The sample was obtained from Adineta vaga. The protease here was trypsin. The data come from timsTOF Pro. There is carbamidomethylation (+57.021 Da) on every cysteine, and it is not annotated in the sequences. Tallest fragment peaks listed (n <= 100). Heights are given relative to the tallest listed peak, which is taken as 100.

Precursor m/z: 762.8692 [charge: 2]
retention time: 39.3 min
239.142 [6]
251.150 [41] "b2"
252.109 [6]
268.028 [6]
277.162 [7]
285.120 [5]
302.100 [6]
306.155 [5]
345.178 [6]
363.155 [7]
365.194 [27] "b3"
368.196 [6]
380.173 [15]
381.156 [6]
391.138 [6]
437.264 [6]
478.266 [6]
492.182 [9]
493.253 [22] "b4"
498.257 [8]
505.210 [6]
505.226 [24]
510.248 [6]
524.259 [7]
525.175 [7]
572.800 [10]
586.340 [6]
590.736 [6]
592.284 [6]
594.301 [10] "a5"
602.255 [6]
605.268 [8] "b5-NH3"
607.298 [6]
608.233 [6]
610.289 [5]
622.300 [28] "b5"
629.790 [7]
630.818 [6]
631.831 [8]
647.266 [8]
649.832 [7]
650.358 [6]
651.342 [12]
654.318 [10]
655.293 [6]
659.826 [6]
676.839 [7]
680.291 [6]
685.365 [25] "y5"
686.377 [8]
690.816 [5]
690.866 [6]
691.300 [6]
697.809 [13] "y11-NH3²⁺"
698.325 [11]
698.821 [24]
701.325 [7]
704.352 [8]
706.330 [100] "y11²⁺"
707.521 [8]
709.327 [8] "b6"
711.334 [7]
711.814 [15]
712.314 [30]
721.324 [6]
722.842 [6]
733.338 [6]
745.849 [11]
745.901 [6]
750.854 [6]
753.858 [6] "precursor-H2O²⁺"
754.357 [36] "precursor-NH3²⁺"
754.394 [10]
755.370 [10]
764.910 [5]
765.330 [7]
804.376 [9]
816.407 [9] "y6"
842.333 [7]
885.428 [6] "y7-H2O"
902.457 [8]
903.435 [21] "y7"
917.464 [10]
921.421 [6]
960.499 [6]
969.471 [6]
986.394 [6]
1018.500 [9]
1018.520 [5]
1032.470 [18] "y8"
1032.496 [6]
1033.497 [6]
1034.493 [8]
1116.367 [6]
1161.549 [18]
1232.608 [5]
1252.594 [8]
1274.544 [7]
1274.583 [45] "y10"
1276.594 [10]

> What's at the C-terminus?
R, that is, arginine.

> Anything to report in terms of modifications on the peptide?
No reportable modification.

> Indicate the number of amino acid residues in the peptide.
12 residues.

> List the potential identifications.
IHNQESMSYLFR, probability 99%

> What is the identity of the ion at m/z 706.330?
The signal at m/z 706.330 corresponds to y11²⁺, namely the last 11 residues (HNQESMSYLFR), charge 2+.